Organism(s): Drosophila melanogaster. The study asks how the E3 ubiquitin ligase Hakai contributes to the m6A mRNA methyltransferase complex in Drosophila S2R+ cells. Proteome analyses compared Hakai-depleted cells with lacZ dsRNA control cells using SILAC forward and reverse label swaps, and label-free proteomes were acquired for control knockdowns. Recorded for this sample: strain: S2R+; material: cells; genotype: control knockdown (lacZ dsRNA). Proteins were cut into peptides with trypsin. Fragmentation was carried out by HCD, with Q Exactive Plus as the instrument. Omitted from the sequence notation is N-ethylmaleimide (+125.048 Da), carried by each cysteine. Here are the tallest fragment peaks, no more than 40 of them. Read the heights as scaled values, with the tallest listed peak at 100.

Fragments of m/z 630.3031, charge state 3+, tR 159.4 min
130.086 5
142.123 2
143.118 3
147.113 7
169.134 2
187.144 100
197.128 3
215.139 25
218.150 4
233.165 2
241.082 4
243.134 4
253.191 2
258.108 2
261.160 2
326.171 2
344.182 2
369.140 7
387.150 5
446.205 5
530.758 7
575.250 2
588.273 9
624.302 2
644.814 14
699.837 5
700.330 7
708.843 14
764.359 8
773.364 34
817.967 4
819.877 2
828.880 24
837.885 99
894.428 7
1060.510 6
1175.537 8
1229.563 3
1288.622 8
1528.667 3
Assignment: TLEEQIDSLREECAK (0.99)
Elemental formula: C78H129N21O31S; Mass error: -0.5 ppm; Matched intensity: 94%; Backbone bonds with an ion: 11 of 14; Protein's organism: Drosophila melanogaster; Order not shown by the fragments: S8-E11
Fragment annotation: 147.113 -> y1, 218.150 -> y2, 446.205 -> y3, 575.250 -> y4, 1060.510 -> y8, 530.758 -> y8(2+), 1175.537 -> y9, 588.273 -> y9(2+), 1288.622 -> y10, 644.814 -> y10(2+), 708.843 -> y11(2+), 773.364 -> y12(2+), 837.885 -> y13(2+), 894.428 -> y14(2+), 215.139 -> b2, 344.182 -> b3, 130.086 -> y1-NH3, 699.837 -> y11-H2O(2+), 700.330 -> y11-NH3(2+), 764.359 -> y12-H2O(2+), 828.880 -> y13-H2O(2+), 197.128 -> b2-H2O, 326.171 -> b3-H2O, 187.144 -> a2, 624.302 -> precursor-H2O(3+), 243.134 -> internal LE, 258.108 -> internal EQ, 369.140 -> internal EEQ-H2O, 387.150 -> internal EEQ